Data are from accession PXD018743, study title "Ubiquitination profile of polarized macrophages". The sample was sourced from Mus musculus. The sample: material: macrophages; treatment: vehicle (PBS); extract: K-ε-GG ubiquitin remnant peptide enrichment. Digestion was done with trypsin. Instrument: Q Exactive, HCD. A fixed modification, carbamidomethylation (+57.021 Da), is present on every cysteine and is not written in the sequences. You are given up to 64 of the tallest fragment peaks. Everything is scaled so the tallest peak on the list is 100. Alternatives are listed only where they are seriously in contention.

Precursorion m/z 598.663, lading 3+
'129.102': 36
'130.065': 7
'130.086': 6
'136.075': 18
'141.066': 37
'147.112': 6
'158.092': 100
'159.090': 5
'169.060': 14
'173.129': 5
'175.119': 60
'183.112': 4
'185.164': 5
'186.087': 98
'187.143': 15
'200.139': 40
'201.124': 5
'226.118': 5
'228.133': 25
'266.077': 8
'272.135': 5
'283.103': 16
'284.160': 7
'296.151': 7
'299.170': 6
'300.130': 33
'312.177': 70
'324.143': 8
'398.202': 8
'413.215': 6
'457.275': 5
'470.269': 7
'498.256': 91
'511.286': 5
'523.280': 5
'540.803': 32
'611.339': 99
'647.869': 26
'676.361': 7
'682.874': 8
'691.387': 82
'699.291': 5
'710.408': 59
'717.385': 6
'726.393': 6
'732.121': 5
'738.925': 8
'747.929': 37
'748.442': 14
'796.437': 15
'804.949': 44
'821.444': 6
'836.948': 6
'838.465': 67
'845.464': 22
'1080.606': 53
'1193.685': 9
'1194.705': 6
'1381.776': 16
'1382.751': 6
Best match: NANLSTIK[GG]QVLWHR
Estimated probability: 0.99
Modified residues: a diglycine remnant of ubiquitin on K8 | Calculated monoisotopic mass: 1792.9696 Da | Bonds covered: 12 of 13 | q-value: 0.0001 | Residues whose order the peaks leave open: N1-A2
Assignments:
m/z 158.092: a2
m/z 159.090: imm(W)
m/z 169.060: b2-NH3
m/z 173.129: internal LS-CO
m/z 175.119: y1
m/z 183.112: internal LS-H2O
m/z 186.087: b2
m/z 200.139: internal NL-CO
m/z 201.124: internal LS
m/z 228.133: internal NL
m/z 272.135: a3
m/z 283.103: b3-NH3
m/z 296.151: internal WH-CO
m/z 299.170: internal ANL
m/z 300.130: b3
m/z 312.177: y2
m/z 324.143: internal WH
m/z 413.215: b4
m/z 457.275: internal TIK[GG]
m/z 470.269: internal K[GG]QV
m/z 498.256: y3
m/z 540.803: y7²⁺
m/z 611.339: y4
m/z 647.869: y9²⁺
m/z 682.874: y10-NH3²⁺
m/z 691.387: y10²⁺
m/z 710.408: y5
m/z 738.925: y11-H2O²⁺
m/z 747.929: y11²⁺
m/z 796.437: y12-NH3²⁺
m/z 804.949: y12²⁺
m/z 821.444: y6-NH3
m/z 838.465: y6
m/z 1080.606: y7
m/z 1193.685: y8
m/z 1381.776: y10